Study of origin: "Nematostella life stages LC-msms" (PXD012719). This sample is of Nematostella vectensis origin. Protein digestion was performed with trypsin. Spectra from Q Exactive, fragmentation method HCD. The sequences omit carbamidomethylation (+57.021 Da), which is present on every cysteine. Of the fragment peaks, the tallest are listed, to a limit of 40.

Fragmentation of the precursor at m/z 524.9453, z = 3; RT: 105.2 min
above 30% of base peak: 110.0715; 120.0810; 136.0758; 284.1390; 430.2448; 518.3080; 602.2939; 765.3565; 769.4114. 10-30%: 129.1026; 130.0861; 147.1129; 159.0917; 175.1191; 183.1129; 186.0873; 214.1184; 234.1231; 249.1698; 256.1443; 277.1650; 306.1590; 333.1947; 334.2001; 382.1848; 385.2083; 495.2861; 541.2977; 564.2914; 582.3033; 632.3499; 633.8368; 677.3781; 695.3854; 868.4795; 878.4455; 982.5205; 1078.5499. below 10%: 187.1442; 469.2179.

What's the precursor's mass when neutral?
It comes to 1571.814 Da, via (m/z − 1.00728) × 3.

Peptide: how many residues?
A total of 13 residues.

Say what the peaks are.
110.0715 is immonium H, 120.0810 is immonium F, 129.1026 is y1-18, 130.0861 is y1-17, 136.0758 is immonium Y, 147.1129 is y1, 159.0917 is immonium W, 256.1443 is internal PW-28, 284.1390 is internal PW, 333.1947 is y2, 382.1848 is internal PFH, 430.2448 is y3, 469.2179 is internal PFHS, 564.2914 is b5-18, 582.3033 is b5, 602.2939 is y5, 677.3781 is b6-18, 695.3854 is b6, 765.3565 is y6, 878.4455 is y7, 1078.5499 is y9

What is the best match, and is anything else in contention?
LPFHSLLYGDPWK - very strong

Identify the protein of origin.
Kinetochore-associated protein 1 (NEMVEDRAFT_v1g204547, A7RZQ2), residues 978 to 990.